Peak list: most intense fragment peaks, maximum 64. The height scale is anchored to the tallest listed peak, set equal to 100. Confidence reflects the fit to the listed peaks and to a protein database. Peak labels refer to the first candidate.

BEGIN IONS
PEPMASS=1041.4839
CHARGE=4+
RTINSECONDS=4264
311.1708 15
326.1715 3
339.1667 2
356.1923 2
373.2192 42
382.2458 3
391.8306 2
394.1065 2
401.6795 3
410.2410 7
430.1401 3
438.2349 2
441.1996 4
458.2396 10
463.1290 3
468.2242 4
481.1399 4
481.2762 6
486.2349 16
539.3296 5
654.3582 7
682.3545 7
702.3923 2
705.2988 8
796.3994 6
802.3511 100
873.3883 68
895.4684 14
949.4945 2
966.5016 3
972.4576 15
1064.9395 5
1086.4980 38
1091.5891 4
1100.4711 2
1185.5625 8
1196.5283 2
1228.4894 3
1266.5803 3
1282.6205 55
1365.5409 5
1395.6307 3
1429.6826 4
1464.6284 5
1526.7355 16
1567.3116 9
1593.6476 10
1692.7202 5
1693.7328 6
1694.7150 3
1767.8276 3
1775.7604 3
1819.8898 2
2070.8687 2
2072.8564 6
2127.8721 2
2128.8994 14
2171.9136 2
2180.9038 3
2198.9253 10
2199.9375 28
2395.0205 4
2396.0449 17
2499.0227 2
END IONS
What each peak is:
* 373.2192 = y3
* 705.2988 = y6
* 802.3511 = y7
* 401.6795 = y7²⁺
* 873.3883 = y8
* 972.4576 = y9
* 1086.4980 = y10
* 1185.5625 = y11
* 1282.6205 = y12
* 1429.6826 = y13
* 1526.7355 = y14
* 1767.8276 = y17
* 394.1065 = b3
* 481.1399 = b4
* 1228.4894 = b11
* 1365.5409 = b12
* 1464.6284 = b13
* 1593.6476 = b14
* 1692.7202 = b15
* 2128.8994 = b19
* 1064.9395 = b19²⁺
* 2199.9375 = b20
* 1100.4711 = b20²⁺
* 2396.0449 = b22
* 356.1923 = y3-NH3
* 463.1290 = b4-H2O
* 1775.7604 = b16-H2O
* 1266.5803 = b24-H2O²⁺
* 311.1708 = PVN internal
* 326.1715 = PID internal
* 339.1667 = PGSP internal
* 410.2410 = PVNV internal
* 430.1401 = PGC(cam)D internal
* 438.2349 = PVPGS internal
* 441.1996 = PIDD internal
* 458.2396 = FPVN internal
* 481.2762 = PVNVA internal
* 486.2349 = PGSPF internal
* 654.3582 = PFPVNV internal
* 1693.7328 = b15+i
Top hit: C(pyrocam)SYSPIDDGLHHVEVTYDGAPVPGSPFPVNVAPGC(cam)DPTR (70%)
Measured neutral mass: 4161.906 Da

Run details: Sampled organism(s): Schistosoma mansoni. Experimental condition: material: esophageal fragment; time: adult, 45 days after mouse infection. Digestion enzyme: trypsin.